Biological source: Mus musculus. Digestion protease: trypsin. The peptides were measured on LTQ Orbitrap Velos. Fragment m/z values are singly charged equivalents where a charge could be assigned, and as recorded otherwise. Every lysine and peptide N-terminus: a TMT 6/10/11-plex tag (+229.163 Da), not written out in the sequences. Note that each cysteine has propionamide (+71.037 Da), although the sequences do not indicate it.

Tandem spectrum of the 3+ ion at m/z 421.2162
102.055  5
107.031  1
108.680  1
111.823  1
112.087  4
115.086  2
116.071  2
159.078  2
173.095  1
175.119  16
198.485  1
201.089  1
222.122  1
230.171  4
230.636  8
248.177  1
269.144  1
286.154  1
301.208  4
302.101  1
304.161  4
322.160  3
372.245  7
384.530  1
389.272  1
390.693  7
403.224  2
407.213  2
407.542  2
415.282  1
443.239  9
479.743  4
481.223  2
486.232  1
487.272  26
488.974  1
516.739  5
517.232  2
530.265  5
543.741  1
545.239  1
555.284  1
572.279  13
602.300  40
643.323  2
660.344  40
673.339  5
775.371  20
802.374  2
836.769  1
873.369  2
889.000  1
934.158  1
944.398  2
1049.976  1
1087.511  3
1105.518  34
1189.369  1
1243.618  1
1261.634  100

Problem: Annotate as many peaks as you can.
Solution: 175.119 y1, 304.161 y2, 230.636 y3^2+, 660.344 y5, 775.371 y6, 481.223 y8^2+, 301.208 b1, 372.245 b2, 487.272 b3, 602.300 b4, 673.339 b5, 802.374 b6, 479.743 b7^2+, 286.154 y2-18, 443.239 y3-17, 222.122 y3-17^2+, 572.279 y4-17, 643.323 y5-17, 322.160 y5-17^2+, 873.369 y7-17, 1261.634 p, 201.089 int(AE), 302.101 int(ADD), 486.232 int(AERE), 102.055 immonium E, 112.087 immonium R-17, 230.171 tag ion

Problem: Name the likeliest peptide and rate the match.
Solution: {"AADDAERER": 0.99}

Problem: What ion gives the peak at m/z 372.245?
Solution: The ion at m/z 372.245 is b2, corresponding to the first 2 residues (AA), charge 1+.